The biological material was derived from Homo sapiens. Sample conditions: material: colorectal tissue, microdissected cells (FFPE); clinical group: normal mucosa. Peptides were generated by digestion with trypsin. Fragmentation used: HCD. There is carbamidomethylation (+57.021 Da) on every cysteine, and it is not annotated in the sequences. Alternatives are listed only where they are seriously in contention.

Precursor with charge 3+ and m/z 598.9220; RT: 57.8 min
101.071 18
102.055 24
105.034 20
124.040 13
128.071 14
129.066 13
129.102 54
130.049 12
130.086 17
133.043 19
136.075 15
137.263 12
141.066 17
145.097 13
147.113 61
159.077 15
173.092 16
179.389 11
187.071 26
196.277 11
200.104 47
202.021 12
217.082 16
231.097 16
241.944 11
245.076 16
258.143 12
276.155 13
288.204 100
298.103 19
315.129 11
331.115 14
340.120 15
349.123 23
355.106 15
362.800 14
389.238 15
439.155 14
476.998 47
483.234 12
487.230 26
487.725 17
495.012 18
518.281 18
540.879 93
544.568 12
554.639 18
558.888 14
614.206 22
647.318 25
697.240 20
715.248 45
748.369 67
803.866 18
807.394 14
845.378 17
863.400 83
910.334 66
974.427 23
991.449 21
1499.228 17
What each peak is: 101.07 -> a1, 102.06 -> immonium E, 129.10 -> y1-H2O, 130.09 -> y1-NH3, 147.11 -> y1, 258.14 -> y2-H2O, 276.16 -> y2, 298.10 -> b3-NH3, 315.13 -> b3, 389.24 -> y3, 487.23 -> y8-H2O++, 518.28 -> y4, 614.21 -> b6-H2O, 647.32 -> y5, 715.25 -> b7-H2O, 748.37 -> y6, 845.38 -> y7-H2O, 863.40 -> y7, 974.43 -> y8-NH3, 991.45 -> y8
Proposed peptides:
  QGEDN[Deamidated]STAQDTEELEK, 70%
  Q[Deamidated]GEDNSTAQDTEELEK, 20%
Taxon: Homo sapiens; Observed mass: 1793.744 Da